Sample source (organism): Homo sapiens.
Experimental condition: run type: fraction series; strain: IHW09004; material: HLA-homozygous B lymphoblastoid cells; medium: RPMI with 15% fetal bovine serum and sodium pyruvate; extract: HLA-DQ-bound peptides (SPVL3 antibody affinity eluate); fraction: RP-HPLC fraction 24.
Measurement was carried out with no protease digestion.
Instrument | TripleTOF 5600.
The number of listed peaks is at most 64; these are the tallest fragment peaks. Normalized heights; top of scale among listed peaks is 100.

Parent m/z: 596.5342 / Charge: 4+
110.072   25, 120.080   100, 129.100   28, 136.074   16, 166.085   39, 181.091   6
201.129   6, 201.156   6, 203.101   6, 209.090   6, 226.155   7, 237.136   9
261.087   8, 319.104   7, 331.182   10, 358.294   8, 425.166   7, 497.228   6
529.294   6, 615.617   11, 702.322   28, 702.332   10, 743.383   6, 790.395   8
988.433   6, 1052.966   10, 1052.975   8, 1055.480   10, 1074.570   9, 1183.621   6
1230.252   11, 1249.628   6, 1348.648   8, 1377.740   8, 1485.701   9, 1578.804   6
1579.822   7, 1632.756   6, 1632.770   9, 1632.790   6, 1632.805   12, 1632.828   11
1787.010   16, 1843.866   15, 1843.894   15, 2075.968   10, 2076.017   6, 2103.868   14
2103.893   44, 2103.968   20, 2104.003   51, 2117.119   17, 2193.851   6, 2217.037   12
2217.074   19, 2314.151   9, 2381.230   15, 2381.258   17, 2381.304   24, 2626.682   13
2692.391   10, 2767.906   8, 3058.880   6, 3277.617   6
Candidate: [-17.0265]-QPIQPKDFHHHHFPDMEIF [high, 99%]
Mods: cyclisation to pyroglutamate on the N-terminus | Calculated monoisotopic mass: 2382.1004 Da | Bonds covered: 10 of 18 | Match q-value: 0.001
Marked peaks: 110.072 is imm(H); 120.080 is imm(F); 166.085 is y1; 181.091 is a2; 209.090 is b2; 529.294 is b5-H2O; 615.617 is b15^3; 702.322 is b17^3; 743.383 is b12^2; 790.395 is b7; 988.433 is b16^2; 1052.975 is b17^2; 1074.570 is b9; 1348.648 is b11; 1485.701 is b12; 1632.790 is b13